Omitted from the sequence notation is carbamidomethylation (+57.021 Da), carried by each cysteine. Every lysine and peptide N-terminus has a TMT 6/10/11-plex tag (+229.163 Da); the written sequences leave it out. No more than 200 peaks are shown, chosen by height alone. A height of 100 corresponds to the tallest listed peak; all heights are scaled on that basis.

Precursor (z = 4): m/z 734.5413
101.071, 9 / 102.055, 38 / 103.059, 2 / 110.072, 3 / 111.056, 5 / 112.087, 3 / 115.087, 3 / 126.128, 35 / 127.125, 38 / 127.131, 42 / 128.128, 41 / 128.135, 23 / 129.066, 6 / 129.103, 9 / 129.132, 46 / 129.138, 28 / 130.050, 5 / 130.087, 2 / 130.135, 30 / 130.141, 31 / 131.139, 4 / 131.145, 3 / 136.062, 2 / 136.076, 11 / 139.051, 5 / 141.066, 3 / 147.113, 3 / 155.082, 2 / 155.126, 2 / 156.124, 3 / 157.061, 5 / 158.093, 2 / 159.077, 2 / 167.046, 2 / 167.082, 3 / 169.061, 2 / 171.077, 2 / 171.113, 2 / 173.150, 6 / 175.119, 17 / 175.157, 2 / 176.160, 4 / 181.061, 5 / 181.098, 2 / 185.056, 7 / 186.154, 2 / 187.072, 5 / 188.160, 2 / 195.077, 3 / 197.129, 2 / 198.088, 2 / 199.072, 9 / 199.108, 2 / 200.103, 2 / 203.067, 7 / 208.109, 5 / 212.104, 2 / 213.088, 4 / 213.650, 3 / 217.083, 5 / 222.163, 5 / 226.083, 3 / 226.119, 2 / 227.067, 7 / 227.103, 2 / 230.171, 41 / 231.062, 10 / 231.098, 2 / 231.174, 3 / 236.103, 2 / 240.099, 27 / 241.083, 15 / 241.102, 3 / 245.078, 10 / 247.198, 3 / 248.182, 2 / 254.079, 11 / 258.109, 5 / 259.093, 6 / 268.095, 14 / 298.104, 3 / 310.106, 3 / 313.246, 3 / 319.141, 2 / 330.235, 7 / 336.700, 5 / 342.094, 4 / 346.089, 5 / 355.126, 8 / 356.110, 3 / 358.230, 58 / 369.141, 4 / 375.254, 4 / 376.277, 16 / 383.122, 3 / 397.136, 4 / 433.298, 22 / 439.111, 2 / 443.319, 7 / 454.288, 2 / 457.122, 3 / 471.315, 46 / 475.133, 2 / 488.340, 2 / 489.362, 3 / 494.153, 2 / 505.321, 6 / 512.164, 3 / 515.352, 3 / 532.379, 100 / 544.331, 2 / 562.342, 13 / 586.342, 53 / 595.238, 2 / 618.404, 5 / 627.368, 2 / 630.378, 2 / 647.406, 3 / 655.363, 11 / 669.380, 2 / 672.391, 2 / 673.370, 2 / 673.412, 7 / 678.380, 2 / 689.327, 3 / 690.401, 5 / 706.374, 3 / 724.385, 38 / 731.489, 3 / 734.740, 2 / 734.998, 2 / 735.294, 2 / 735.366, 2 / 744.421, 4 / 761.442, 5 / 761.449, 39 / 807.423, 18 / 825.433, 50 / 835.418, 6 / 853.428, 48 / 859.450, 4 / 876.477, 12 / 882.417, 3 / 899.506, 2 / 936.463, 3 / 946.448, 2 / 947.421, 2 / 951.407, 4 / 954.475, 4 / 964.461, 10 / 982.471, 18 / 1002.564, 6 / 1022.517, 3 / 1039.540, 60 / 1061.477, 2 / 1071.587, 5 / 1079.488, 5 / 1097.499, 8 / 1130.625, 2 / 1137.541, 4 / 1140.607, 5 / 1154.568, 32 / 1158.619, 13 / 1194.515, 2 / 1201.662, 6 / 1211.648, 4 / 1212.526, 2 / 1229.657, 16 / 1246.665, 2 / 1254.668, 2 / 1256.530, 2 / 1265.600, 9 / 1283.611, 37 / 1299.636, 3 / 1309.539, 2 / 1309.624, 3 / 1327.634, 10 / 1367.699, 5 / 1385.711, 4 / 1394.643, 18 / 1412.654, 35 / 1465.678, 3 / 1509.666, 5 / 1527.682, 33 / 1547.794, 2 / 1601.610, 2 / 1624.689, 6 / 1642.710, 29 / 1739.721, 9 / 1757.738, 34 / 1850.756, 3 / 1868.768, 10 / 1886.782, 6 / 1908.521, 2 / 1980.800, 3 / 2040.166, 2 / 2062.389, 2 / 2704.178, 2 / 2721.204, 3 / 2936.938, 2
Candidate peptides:
1) QIDS(ph)S(ph)EEDDDEEDYDNDKR	99%
Error: -0.3 ppm
Backbone bonds with an ion: 16 of 18
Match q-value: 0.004
From protein: Chromodomain-helicase-DNA-binding protein 1 (CHD1, O14646)
Species: Homo sapiens
Precursor neutral mass: 2934.136 Da
Explained peaks: {"101.071": "Imm-Q", "102.055": "Imm-E", "103.059": "Imm-E 13C", "112.087": "Imm-R-NH3", "126.128": "tag reporter", "127.125": "tag reporter", "127.131": "tag reporter", "128.128": "tag reporter", "128.135": "tag reporter", "129.132": "tag reporter", "129.138": "tag reporter", "130.135": "tag reporter", "130.141": "tag reporter", "131.139": "tag reporter", "131.145": "tag reporter", "136.076": "Imm-Y", "158.093": "y1-NH3", "175.119": "y1", "203.067": "int(DD-CO)", "217.083": "int(ED-CO)", "227.067": "int(ED-H2O)", "230.171": "tag ion", "231.062": "int(DD)", "231.098": "int(EE-CO)", "231.174": "tag ion 13C", "241.083": "int(EE-H2O)", "245.078": "int(ED)", "259.093": "int(EE)", "330.235": "a1", "346.089": "int(DDD)", "358.230": "b1", "443.319": "a2", "454.288": "b2-NH3", "471.315": "b2", "475.133": "int(EDDD)", "515.352": "y2-NH3", "532.379": "y2", "586.342": "b3", "630.378": "y3-NH3", "647.406": "y3", "655.363": "b4-H3PO4", "744.421": "y4-NH3", "761.449": "y4", "859.450": "y5-NH3", "876.477": "y5", "951.407": "b6-H3PO4", "1022.517": "y6-NH3", "1039.540": "y6", "1137.541": "y7-NH3", "1154.568": "y7", "1265.600": "y8-H2O", "1283.611": "y8", "1394.643": "y9-H2O", "1412.654": "y9", "1509.666": "y10-H2O", "1527.682": "y10", "1624.689": "y11-H2O", "1642.710": "y11", "1739.721": "y12-H2O", "1757.738": "y12", "1868.768": "y13-H2O", "1886.782": "y13"}

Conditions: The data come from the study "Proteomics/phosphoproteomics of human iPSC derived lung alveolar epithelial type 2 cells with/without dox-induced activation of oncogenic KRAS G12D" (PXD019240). Organism of origin: Homo sapiens. Recorded for this sample: strain: iPSC line with NKX2-1 GFP and SFTPC tdTomato reporters; material: iPSC-derived alveolar epithelial type 2 cells; genotype: doxycycline-inducible KRAS G12D in AAVS1; extract: phosphopeptide enrichment; tmt mix: doxycycline vs vehicle. Protein cleavage by trypsin. The instrument in this experiment was Q Exactive HF-X. Where isotope peaks gave a fragment's charge, it was converted to its singly charged m/z.